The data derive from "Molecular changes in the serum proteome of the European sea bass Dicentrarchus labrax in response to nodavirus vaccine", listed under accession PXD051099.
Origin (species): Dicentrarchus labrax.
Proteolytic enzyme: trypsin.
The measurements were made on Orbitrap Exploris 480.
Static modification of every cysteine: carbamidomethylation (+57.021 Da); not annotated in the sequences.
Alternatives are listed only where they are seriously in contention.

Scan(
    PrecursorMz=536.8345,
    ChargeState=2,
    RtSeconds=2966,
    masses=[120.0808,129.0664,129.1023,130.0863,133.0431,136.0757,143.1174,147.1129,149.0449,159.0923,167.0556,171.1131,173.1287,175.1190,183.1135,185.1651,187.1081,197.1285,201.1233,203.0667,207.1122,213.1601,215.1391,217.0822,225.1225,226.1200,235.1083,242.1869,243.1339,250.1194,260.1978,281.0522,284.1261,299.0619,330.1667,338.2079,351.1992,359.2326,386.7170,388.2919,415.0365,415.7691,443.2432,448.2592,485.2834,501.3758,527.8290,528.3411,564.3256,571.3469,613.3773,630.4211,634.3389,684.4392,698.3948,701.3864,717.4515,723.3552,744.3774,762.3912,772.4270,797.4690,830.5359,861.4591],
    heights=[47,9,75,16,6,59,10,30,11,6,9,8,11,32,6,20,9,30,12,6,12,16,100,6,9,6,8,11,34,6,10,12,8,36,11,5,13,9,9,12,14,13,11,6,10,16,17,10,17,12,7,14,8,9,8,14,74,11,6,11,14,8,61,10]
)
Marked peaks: 215.14 -> a(2) | 129.10 -> y(1)-H2O | 717.45 -> y(6) | 830.54 -> y(7) | 243.13 -> b(2) | 147.11 -> y(1) | 527.83 -> parent-H2O++ | 130.09 -> y(1)-NH3 | 501.38 -> y(4) | 630.42 -> y(5) | 415.77 -> y(7)++ | 388.29 -> y(3) | 330.17 -> LSE internal | 242.19 -> y(2)-H2O | 260.20 -> y(2) | 225.12 -> b(2)-H2O | 359.23 -> y(6)++ | 338.21 -> b(3)-H2O
Peptide call: EILSELKLK [99%]
Mods: none
Molecular formula: C49H89N11O15
Calculated monoisotopic mass: 1071.6540 Da
Precursor error: +0.5 ppm
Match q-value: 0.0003
From protein: Vitellogenin domain-containing protein (apobb.1, A0A8C4GX89)
Organism: Dicentrarchus labrax
Order taken from the database: E1-I2